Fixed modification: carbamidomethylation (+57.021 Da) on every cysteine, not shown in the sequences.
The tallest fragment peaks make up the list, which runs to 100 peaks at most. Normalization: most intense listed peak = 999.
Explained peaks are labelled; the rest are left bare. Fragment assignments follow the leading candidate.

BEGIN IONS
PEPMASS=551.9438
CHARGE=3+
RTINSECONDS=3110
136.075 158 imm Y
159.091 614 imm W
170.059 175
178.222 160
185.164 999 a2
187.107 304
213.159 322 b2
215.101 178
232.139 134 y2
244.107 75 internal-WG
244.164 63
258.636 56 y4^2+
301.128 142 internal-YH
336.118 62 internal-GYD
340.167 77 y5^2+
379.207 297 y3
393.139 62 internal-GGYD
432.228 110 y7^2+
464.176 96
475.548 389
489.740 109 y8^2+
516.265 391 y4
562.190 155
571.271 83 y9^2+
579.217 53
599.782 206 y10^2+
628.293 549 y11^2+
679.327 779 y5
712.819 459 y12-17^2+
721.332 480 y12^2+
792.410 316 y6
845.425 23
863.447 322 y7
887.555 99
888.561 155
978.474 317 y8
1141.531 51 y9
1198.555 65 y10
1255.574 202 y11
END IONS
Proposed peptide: IVWGGYDAIYHFGR
Conf.: very strong
Also possible: none
PTMs: none; Molecular formula: C80H108N20O19; Calculated mass: 1652.8100 Da; Error: -0.2 ppm; Explained intensity: 80%; Residues the ladder does not order: I1-V2, G13-R14

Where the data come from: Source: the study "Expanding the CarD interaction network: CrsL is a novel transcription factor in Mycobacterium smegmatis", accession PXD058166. The sample under study is from Mycolicibacterium smegmatis. The sample: material: cells; genotype: ApeB-FLAG; treatment: anhydrotetracycline induction; dose: 10 ng/mL anhydrotetracycline; time: stationary phase (24 h); medium: Middlebrook 7H9 with 0.2% glycerol and 0.05% Tween 80; extract: anti-FLAG immunoprecipitation eluate. Proteins were digested with trypsin. Fragmentation by HCD; spectra measured on Orbitrap Fusion Lumos.